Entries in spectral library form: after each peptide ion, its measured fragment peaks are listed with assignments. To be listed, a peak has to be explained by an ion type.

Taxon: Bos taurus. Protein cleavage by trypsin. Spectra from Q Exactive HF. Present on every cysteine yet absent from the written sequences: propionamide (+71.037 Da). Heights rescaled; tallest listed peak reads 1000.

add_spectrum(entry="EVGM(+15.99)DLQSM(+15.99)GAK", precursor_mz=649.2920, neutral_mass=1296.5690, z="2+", x=[1069.464,1005.466,865.408,801.405,750.382,686.384,637.297,620.270,573.301,530.189,509.239,445.240,422.207,415.166,405.182,320.090,275.172,263.069,229.119,211.108,205.065,201.123,147.113,130.086,129.102], h=[294,286,635,367,286,140,499,161,156,515,689,221,78,186,84,336,308,98,159,386,162,1000,239,94,148], label=["y10+","y10-CH4SO+","y8+","y8-CH4SO+","y7+","y7-CH4SO+","y6+","y6-NH3+","y6-CH4SO+","b5-H2O+","y5+","y5-CH4SO+","y4+","b4-H2O+","y4-NH3+","int. GM(+15.99)D","y3+","int. M(+15.99)D","b2+","b2-H2O+","int. GM(+15.99)","a2+","y1+","y1-NH3+","y1-H2O+"])
Probability correct: 99%

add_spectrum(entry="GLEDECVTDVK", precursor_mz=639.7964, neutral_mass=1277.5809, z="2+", x=[979.444,735.370,462.254,246.182,171.113,147.113,143.117,129.103,102.055], h=[241,174,225,258,497,516,1000,598,319], label=["y8+","y6+","y4+","y2+","b2+","y1+","a2+","y1-H2O+","immonium E"])
Probability correct: 99%